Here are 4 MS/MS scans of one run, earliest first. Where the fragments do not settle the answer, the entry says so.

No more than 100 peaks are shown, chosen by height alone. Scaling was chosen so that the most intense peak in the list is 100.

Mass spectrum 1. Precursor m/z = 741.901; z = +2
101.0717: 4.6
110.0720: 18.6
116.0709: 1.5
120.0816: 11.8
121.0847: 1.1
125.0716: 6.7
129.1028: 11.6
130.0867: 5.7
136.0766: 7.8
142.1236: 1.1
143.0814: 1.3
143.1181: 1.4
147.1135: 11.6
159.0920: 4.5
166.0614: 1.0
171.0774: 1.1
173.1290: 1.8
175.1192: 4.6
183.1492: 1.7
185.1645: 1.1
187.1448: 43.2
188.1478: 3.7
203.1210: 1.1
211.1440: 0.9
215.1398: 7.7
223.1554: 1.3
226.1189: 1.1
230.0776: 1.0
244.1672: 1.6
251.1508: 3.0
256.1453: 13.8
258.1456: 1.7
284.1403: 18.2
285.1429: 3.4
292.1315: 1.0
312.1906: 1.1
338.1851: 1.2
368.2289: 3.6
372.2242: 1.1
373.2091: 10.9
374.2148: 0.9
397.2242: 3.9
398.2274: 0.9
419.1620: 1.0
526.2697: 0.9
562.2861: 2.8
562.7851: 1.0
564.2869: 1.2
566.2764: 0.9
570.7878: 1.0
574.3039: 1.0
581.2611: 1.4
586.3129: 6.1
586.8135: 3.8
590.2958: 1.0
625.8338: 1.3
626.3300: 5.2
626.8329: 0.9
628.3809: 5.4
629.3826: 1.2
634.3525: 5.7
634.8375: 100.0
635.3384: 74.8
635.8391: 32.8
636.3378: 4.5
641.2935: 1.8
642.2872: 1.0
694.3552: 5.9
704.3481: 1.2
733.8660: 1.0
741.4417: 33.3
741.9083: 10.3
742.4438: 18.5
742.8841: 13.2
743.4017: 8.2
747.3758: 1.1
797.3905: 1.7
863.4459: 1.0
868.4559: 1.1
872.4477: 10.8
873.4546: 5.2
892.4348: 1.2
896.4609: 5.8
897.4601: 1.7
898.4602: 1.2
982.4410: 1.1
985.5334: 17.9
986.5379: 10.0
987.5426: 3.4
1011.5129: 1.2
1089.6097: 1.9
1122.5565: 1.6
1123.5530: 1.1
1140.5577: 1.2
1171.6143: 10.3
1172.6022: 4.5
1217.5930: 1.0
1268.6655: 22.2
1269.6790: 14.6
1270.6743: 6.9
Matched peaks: 147.1135 [y1] | 373.2091 [y3] | 628.3809 [y5] | 872.4477 [y7] | 985.5334 [y8] | 1171.6143 [y9] | 586.3129 [y9(2+)] | 1268.6655 [y10] | 634.8375 [y10(2+)] | 215.1398 [b2] | 312.1906 [b3] | 129.1028 [y1-18] | 130.0867 [y1-17] | 258.1456 [y2-18] | 625.8338 [y10-18(2+)] | 626.3300 [y10-17(2+)] | 187.1448 [a2] | 741.9083 [precursor(2+)] | 183.1492 [internal IP-28] | 211.1440 [internal IP] | 256.1453 [internal PW-28] | 284.1403 [internal PW] | 397.2242 [internal IPW] | 526.2697 [internal PWLE] | 641.2935 [internal PWLED] | 797.3905 [internal PWLEDR] | 159.0920 [imm W] | 188.1478 [a2 13C] | 285.1429 [internal PW 13C] | 374.2148 [y3 13C] | 398.2274 [internal IPW 13C] | 586.8135 [y9(2+) 13C] | 626.8329 [y10-17(2+) 13C] | 629.3826 [y5 13C] | 635.3384 [y10(2+) 13C] | 635.8391 [y10(2+) 13C2] | 636.3378 [y10(2+) 13C3] | 873.4546 [y7 13C] | 986.5379 [y8 13C] | 987.5426 [y8 13C2] | 1269.6790 [y10 13C] | 1270.6743 [y10 13C2]
Sequence: TIPWLEDRVPQ(deam)K, confident

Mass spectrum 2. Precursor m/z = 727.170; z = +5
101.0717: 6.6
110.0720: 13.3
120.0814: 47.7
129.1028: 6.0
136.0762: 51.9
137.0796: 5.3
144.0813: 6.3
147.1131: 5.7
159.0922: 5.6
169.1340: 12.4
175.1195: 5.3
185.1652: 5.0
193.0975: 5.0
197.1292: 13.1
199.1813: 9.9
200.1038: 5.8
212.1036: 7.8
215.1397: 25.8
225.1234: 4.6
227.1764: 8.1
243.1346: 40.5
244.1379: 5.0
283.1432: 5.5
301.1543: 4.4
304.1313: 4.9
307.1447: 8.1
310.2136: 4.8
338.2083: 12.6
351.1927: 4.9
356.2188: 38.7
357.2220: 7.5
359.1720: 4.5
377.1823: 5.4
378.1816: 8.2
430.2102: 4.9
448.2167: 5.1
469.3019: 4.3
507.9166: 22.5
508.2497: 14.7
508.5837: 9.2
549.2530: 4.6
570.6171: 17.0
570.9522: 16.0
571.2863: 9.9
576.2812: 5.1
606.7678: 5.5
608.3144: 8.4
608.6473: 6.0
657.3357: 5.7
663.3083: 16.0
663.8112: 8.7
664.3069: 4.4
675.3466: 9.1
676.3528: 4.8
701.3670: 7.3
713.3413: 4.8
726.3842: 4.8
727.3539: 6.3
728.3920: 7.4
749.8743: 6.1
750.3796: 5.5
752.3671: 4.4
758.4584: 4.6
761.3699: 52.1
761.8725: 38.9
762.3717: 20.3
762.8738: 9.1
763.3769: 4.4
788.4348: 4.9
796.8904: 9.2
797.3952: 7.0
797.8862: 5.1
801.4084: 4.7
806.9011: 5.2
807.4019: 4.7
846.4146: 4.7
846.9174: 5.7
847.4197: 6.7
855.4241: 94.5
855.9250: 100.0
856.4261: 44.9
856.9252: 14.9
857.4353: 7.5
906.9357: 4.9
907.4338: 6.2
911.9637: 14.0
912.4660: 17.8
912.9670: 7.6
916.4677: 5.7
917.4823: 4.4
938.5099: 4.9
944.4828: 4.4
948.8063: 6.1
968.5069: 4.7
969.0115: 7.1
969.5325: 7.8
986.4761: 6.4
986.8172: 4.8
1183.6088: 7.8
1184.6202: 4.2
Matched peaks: 147.1131 [y1] | 307.1447 [y2] | 378.1816 [y3] | 549.2530 [y9(2+)] | 606.7678 [y10(2+)] | 663.3083 [y11(2+)] | 761.3699 [y13(2+)] | 507.9166 [y13(3+)] | 796.8904 [y14(2+)] | 906.9357 [y16(2+)] | 701.3670 [y32(5+)] | 377.1823 [b4] | 448.2167 [b5] | 576.2812 [b6] | 675.3466 [b7] | 788.4348 [b8] | 938.5099 [b19(2+)] | 944.4828 [b27(3+)] | 129.1028 [y1-18] | 752.3671 [y13-18(2+)] | 359.1720 [b4-18] | 430.2102 [b5-18] | 657.3357 [b7-18] | 101.0717 [a2] | 283.1432 [internal PGQ] | 301.1543 [internal TAQ] | 310.2136 [internal PVL] | 110.0720 [imm H] | 120.0814 [imm F] | 136.0762 [imm Y] | 137.0796 [imm Y 13C] | 508.2497 [y13(3+) 13C] | 508.5837 [y13(3+) 13C2] | 663.8112 [y11(2+) 13C] | 664.3069 [y11(2+) 13C2] | 676.3528 [b7 13C] | 761.8725 [y13(2+) 13C] | 762.3717 [y13(2+) 13C2] | 762.8738 [y13(2+) 13C3] | 797.3952 [y14(2+) 13C] | 907.4338 [y16(2+) 13C]
Sequence: AGFTAQVIILNHPGQISAGYAPVLDC(cam)HTAHIAC(cam)K isolated at M+1, tentative or AGFTAQVIILN(deam)HPGQISAGYAPVLDC(cam)HTAHIAC(cam)K, doubtful or AGFTAQVIILNHPGQ(deam)ISAGYAPVLDC(cam)HTAHIAC(cam)K, doubtful

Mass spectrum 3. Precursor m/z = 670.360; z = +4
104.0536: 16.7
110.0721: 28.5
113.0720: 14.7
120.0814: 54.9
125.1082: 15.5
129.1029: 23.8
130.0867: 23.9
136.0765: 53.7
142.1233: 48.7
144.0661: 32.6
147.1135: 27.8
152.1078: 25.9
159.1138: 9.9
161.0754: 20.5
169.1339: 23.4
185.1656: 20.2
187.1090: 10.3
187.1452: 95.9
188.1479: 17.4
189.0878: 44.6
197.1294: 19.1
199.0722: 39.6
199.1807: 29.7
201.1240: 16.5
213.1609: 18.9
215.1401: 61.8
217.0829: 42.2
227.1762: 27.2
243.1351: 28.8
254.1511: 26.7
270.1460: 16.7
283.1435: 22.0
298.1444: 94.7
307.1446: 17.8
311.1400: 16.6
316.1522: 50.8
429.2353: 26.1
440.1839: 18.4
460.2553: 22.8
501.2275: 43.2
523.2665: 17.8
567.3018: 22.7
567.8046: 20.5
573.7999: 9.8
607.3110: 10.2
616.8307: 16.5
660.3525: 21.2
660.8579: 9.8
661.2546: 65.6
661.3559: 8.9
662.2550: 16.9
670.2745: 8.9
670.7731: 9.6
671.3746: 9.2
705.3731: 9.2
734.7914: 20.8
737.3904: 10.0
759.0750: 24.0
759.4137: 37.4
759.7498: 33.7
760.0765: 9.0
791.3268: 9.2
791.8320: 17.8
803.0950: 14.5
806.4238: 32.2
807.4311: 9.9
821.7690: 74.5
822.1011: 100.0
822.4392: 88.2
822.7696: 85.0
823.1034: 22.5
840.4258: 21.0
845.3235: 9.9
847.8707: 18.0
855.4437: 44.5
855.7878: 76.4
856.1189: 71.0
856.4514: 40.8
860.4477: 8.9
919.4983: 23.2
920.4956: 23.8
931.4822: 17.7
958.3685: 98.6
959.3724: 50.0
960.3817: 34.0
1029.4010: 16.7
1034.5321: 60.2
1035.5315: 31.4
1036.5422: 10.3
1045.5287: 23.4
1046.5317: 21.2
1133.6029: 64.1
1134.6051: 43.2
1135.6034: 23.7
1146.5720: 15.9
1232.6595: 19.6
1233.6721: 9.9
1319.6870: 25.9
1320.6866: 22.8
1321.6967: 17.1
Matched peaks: 147.1135 [y1] | 705.3731 [y5] | 806.4238 [y6] | 919.4983 [y7] | 460.2553 [y7(2+)] | 1034.5321 [y8] | 1133.6029 [y9] | 567.3018 [y9(2+)] | 1232.6595 [y10] | 616.8307 [y10(2+)] | 1319.6870 [y11] | 660.3525 [y11(2+)] | 759.0750 [y20(3+)] | 821.7690 [y22(3+)] | 855.4437 [y23(3+)] | 215.1401 [b2] | 129.1029 [y1-18] | 130.0867 [y1-17] | 197.1294 [b2-18] | 254.1511 [b3-18] | 187.1452 [a2] | 270.1460 [internal PTA] | 429.2353 [internal VDLT] | 104.0536 [imm M] | 120.0814 [imm F] | 188.1479 [a2 13C] | 567.8046 [y9(2+) 13C] | 660.8579 [y11(2+) 13C] | 661.3559 [y11(2+) 13C2] | 759.4137 [y20(3+) 13C] | 759.7498 [y20(3+) 13C2] | 807.4311 [y6 13C] | 822.1011 [y22(3+) 13C] | 822.4392 [y22(3+) 13C2] | 822.7696 [y22(3+) 13C3] | 920.4956 [y7 13C] | 1035.5315 [y8 13C] | 1036.5422 [y8 13C2] | 1134.6051 [y9 13C] | 1135.6034 [y9 13C2] | 1233.6721 [y10 13C] | 1320.6866 [y11 13C] | 1321.6967 [y11 13C2]
Sequence: LTGMAFRVPTANVSVVDLTC(cam)RLEK isolated at M+1, fairly confident

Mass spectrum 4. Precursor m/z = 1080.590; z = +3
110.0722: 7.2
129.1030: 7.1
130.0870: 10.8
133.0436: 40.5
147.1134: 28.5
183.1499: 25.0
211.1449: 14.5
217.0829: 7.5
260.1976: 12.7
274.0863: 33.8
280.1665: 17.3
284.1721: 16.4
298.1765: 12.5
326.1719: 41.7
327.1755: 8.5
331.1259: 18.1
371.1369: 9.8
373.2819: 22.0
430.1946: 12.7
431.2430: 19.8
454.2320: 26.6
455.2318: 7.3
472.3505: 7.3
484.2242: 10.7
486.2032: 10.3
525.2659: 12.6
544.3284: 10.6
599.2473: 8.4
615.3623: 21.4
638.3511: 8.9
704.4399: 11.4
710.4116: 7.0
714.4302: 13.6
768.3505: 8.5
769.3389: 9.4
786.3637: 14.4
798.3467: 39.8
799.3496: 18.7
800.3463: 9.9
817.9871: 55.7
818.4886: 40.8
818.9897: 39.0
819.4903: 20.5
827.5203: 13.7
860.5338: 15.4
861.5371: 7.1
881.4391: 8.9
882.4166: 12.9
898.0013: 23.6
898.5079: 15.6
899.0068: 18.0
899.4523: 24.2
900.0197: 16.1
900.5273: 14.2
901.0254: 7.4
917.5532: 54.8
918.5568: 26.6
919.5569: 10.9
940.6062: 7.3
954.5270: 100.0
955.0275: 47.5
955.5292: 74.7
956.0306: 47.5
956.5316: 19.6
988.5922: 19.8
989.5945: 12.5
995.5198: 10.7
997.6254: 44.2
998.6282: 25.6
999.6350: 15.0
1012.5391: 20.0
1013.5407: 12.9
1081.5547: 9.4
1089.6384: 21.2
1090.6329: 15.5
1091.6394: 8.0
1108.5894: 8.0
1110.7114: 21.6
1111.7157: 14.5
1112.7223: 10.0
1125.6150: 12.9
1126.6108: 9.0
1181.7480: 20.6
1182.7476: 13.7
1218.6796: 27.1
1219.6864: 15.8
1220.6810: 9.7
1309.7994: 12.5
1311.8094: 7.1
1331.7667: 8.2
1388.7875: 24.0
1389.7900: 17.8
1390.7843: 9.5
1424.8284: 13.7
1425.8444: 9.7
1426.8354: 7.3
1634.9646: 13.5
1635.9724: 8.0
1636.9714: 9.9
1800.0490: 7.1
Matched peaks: 147.1134 [y1] | 260.1976 [y2] | 373.2819 [y3] | 472.3505 [y4] | 704.4399 [y6] | 860.5338 [y8] | 917.5532 [y9] | 988.5922 [y10] | 1089.6384 [y11] | 1218.6796 [y12] | 1331.7667 [y13] | 1388.7875 [y14] | 217.0829 [b2] | 331.1259 [b3] | 430.1946 [b4] | 786.3637 [b7] | 899.4523 [b8] | 1012.5391 [b9] | 1125.6150 [b10] | 129.1030 [y1-18] | 130.0870 [y1-17] | 768.3505 [b7-18] | 769.3389 [b7-17] | 881.4391 [b8-18] | 882.4166 [b8-17] | 995.5198 [b9-17] | 1108.5894 [b10-17] | 280.1665 [internal VTP-18] | 298.1765 [internal VTP] | 861.5371 [y8 13C] | 918.5568 [y9 13C] | 919.5569 [y9 13C2] | 989.5945 [y10 13C] | 1013.5407 [b9 13C] | 1090.6329 [y11 13C] | 1091.6394 [y11 13C2] | 1126.6108 [b10 13C] | 1219.6864 [y12 13C] | 1220.6810 [y12 13C2] | 1389.7900 [y14 13C] | 1390.7843 [y14 13C2]
Sequence: SENVQDLLLLDVTPLSLGIETAGGVMTVLIK isolated at M+1, fairly confident

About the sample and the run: Species sampled: Homo sapiens. Sample details: material: cells; extract: HLA class I bound peptides (immunoprecipitation); fraction: SCX fraction 3. Precursor fragmentation: HCD.